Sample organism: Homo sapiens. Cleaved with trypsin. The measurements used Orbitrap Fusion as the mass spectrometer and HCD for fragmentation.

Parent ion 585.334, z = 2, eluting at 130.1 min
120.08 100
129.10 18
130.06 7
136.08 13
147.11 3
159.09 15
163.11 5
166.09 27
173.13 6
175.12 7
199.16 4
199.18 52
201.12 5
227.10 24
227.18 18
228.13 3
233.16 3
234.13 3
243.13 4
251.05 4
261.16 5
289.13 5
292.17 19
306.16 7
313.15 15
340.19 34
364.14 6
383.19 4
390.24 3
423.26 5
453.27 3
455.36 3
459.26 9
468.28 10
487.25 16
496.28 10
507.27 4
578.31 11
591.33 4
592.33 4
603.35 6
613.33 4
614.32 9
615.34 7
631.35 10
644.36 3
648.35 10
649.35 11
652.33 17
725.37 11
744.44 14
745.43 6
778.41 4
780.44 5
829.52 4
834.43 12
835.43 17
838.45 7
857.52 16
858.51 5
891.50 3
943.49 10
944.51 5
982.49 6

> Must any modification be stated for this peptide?
None to report.

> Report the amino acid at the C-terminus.
That is phenylalanine (F).

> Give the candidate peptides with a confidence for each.
LIYKPEIFF (99%)

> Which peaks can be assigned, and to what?
imm(F)	120.08
imm(Y)	136.08
y1	166.09
a2	199.18
internal-PE	227.10
b2	227.18
internal-IF-CO	233.16
internal-EI	243.13
internal-IF	261.16
internal-YK	292.17
y2	313.15
internal-PEI	340.19
b3	390.24
internal-KPEI	468.28
internal-PEIF	487.25
y5	652.33
b6	744.44
y6	780.44
a7	829.52
b7	857.52
y7	943.49

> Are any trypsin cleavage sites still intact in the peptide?
Count: 0.

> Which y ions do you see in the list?
y1, y2, y5, y6 and y7.

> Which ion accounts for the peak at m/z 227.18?
The m/z 227.18 peak is b2, meaning the first 2 residues (LI), charge 1+.

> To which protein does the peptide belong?
Triacylglycerol hydrolase DDHD2 (DDHD2, O94830), residues 495 to 503.